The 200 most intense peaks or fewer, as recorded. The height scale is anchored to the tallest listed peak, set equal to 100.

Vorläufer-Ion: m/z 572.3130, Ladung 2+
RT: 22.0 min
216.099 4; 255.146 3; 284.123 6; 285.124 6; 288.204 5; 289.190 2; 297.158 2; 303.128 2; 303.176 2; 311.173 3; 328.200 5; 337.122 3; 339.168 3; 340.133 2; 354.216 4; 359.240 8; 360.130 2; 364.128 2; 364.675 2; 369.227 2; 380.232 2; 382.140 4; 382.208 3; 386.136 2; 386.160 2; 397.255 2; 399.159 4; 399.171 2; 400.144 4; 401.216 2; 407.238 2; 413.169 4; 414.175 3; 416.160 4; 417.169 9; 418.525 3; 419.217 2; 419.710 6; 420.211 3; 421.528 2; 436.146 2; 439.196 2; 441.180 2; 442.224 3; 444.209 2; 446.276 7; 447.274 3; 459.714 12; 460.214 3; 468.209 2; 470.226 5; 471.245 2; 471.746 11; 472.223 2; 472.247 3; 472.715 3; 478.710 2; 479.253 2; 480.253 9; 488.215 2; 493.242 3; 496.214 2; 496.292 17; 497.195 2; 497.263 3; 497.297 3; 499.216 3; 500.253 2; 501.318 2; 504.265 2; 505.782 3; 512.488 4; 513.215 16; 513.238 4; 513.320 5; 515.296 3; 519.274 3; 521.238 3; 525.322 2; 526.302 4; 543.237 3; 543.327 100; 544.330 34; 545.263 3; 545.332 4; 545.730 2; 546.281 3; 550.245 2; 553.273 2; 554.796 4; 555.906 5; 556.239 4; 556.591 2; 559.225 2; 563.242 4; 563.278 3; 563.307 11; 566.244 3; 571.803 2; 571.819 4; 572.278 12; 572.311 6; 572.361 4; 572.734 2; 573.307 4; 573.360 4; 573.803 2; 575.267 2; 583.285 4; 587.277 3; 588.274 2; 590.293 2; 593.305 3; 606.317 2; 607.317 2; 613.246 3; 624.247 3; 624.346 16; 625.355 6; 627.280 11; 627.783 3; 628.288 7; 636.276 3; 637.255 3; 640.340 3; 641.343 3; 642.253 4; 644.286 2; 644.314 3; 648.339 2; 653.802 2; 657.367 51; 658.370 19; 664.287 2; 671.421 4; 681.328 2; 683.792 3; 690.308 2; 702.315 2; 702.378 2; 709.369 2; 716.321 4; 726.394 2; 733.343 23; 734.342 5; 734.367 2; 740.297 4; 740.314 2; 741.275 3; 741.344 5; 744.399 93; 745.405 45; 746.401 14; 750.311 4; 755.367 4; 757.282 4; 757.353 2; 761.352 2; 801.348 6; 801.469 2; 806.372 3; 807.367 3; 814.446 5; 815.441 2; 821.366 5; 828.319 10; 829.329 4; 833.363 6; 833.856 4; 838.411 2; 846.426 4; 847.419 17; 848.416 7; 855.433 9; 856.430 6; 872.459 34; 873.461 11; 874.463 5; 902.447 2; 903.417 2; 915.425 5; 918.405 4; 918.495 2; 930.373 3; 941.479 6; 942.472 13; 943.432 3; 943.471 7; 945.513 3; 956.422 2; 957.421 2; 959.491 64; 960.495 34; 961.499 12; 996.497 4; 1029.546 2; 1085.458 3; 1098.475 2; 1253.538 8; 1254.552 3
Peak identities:
mz,ion
288.204,y(2)+
359.240,y(3)+
446.276,y(4)+
543.327,y(5)+
657.367,y(6)+
744.399,y(7)+
872.459,y(8)+
959.491,y(9)+
480.253,y(9)++
525.322,y(5)-H2O+
526.302,y(5)-NH3+
640.340,y(6)-NH3+
726.394,y(7)-H2O+
855.433,y(8)-NH3+
941.479,y(9)-H2O+
942.472,y(9)-NH3+
471.245,y(9)-H2O++
382.208,b(4)-H2O+
470.226,b(5)-NH3+
583.285,b(6)-H2O+
681.328,b(7)-NH3+
838.411,b(9)-H2O+
563.307,parent-H2O++
572.311,parent++
216.099,int. SQ
303.128,int. SQS
544.330,y(5)+ iso1
545.332,y(5)+ iso2
658.370,y(6)+ iso1
745.405,y(7)+ iso1
856.430,y(8)-NH3+ iso1
873.461,y(8)+ iso1
874.463,y(8)+ iso2
943.471,y(9)-NH3+ iso1
960.495,y(9)+ iso1
961.499,y(9)+ iso2
Peptide: ALSQSNPSALR [0.99]
PTMs: none
Chemical formula: C47H82N16O17
Monoisotopic mass: 1142.6044 Da
Precursor error: +6.2 ppm
Intensity explained: 49%
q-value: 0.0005
Neutral mass: 1142.611 Da
Cleavage: one end was not made by the enzyme
Residues the ladder does not order: A1-L2, L10-R11

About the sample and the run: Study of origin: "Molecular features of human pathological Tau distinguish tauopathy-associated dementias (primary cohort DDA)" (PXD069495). In terms of species, the sample is from Homo sapiens. Sample conditions: material: cerebral cortex; clinical group: chronic traumatic encephalopathy; extract: sarkosyl-insoluble fraction. The digestion used trypsin. What were the spectra measured on? timsTOF Pro.